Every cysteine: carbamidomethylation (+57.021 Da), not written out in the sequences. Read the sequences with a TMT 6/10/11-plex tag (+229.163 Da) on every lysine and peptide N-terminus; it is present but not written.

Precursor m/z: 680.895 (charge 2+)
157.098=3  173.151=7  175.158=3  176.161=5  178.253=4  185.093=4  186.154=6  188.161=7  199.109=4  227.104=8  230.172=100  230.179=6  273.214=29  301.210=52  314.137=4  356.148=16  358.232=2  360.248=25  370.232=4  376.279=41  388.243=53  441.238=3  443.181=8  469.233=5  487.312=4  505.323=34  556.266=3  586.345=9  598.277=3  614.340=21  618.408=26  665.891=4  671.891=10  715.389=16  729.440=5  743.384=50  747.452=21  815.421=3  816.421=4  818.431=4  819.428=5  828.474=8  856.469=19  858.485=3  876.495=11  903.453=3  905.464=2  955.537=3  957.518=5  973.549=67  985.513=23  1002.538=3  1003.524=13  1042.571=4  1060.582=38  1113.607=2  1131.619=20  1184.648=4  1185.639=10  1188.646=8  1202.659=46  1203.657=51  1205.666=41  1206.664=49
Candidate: ASPEEIEK
Conf.: 0.99
Close rivals: none close
Modified residues: only the fixed ones
Molecular formula: C54[13C]8H103N11[15N]2O20
Calculated mass: 1359.7651 Da
Cleavages seen: 7 of 7
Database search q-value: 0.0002
Protein: RNA binding S1 domain protein (Dhaf_2903, B8FYK3)
Neutral mass: 1359.775 Da
Residues whose order the peaks leave open: none
Marked peaks: 376.279 y_1; 505.323 y_2; 618.408 y_3; 747.452 y_4; 876.495 y_5; 973.549 y_6; 1060.582 y_7; 301.210 b_1; 388.243 b_2; 614.340 b_4; 743.384 b_5; 856.469 b_6; 985.513 b_7; 487.312 y_2-18; 729.440 y_4-18; 858.485 y_5-18; 955.537 y_6-18; 1042.571 y_7-18; 370.232 b_2-18; 273.214 a_1; 360.248 a_2; 586.345 a_4; 715.389 a_5; 828.474 a_6; 957.518 a_7; 671.891 prec-18^2; 157.098 internal SP-28; 185.093 internal SP; 199.109 internal PE-28; 227.104 internal PE; 314.137 internal SPE; 356.148 internal PEE; 443.181 internal SPEE; 469.233 internal PEEI; 598.277 internal PEEIE; 230.172 intact tag

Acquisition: Source organism: Desulfitobacterium hafniense DCB-2. Recorded for this sample: strain: DCB-2; material: cells; extract: OFF-Gel peptide fraction; fraction: 01. Proteolysis was carried out with trypsin. Spectra were recorded on Orbitrap Fusion Lumos using HCD fragmentation.